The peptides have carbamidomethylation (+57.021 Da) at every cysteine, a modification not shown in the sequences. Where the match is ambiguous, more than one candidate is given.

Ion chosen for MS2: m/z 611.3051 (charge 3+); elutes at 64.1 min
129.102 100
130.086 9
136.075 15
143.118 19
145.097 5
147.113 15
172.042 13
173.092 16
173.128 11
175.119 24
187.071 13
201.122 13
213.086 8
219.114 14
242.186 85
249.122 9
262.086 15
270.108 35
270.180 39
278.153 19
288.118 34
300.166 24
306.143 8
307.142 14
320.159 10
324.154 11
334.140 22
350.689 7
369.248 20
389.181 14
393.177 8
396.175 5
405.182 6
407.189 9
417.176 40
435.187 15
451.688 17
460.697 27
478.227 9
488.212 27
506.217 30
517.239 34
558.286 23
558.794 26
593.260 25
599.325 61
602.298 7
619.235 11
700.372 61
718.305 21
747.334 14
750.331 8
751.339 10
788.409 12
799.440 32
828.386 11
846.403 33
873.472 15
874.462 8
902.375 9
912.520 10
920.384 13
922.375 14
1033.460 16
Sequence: EHTHGETQLVTPQQAR
Certainty: 90%
Close rivals: nothing close
Modified residues: none
Calculated monoisotopic mass: 1830.8973 Da
Share of listed intensity explained: 31%
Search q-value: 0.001
Annotation:
| m/z | ion |
|---|---|
| 599.325 | y5 |
| 700.372 | y6 |
| 270.108 | internal GET-H2O |
| 517.239 | b9^2 |
| 288.118 | internal GET |
| 799.440 | y7 |
| 460.697 | b8^2 |
| 175.119 | y1 |
| 300.166 | y5^2 |
| 451.688 | b8-H2O^2 |
| 1033.460 | b9 |
| 920.384 | b8 |
| 912.520 | y8 |
| 902.375 | b8-H2O |
| 350.689 | y6^2 |

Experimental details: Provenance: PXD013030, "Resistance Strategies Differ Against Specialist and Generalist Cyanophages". Sample conditions: organism: Synechococcus; treatment: cyanophage infection. The digesting enzyme was trypsin. Note that the data were acquired on Q Exactive with HCD fragmentation.